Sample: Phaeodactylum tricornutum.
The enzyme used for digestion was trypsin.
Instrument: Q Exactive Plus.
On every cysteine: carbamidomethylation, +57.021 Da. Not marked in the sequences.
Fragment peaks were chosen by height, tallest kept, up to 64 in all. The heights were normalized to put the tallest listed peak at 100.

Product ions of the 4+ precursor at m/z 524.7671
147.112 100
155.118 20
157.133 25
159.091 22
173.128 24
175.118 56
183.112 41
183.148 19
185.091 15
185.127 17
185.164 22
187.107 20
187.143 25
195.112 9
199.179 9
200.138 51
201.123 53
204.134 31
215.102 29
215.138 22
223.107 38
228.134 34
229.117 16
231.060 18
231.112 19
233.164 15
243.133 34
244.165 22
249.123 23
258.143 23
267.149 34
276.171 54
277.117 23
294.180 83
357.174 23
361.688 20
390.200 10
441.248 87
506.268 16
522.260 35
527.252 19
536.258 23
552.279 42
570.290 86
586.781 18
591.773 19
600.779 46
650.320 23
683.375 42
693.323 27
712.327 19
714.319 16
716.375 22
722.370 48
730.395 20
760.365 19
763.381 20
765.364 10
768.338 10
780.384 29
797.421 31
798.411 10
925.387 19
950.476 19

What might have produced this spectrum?
FKGTSGDKSYEVNIEFFK (confidence 90%)

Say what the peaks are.
y1 (147.11); b2 (276.17); y2 (294.18); int. NIE (357.17); int. IEF (390.20); y3 (441.25); b10-H2O²⁺ (527.25); b10²⁺ (536.26); y4-H2O (552.28); y4 (570.29); b11-H2O²⁺ (591.77); b11²⁺ (600.78); b12²⁺ (650.32); y5 (683.38); b7 (693.32); y6-NH3 (780.38); y6 (797.42)